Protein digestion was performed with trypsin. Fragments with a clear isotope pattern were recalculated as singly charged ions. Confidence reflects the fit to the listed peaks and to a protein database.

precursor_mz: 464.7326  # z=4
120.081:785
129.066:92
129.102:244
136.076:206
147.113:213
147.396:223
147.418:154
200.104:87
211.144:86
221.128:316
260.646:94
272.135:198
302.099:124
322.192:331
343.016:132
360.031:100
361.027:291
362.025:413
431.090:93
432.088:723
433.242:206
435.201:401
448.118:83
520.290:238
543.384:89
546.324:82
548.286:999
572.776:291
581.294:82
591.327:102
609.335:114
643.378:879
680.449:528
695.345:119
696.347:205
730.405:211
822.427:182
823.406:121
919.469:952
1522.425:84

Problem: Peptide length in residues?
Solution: Length: 14 residues.

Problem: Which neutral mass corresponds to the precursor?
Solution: 1854.901 Da; that is (m/z − 1.00728) times 4.

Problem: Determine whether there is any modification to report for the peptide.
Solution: No, none to report.

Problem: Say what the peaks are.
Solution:
y1+: 147.113
y6+: 822.427
y7+: 919.469
y9++: 581.294
b2+: 272.135
b3+: 435.201
b4+: 548.286
b5+: 695.345
b6+: 823.406
y1-H2O+: 129.102
y9-NH3++: 572.776
a4+: 520.290
Imm-F: 120.081
Imm-Y: 136.076

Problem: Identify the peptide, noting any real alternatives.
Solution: DRYIFQNPNEEFRK
How sure: 0.99
Close rivals: none

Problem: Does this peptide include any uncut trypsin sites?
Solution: The count is 2, after R2 and R13.

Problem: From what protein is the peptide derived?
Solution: Protein AF-9 (LOC118274046, A0A2H1WAF8, Spodoptera frugiperda), residues 111 to 124; the same sequence is also encoded elsewhere (other genes: 1).

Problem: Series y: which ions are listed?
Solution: y1, y6, y7 and y9.

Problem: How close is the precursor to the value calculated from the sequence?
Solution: We calculate m/z 464.7326, so the error is 0.0 ppm.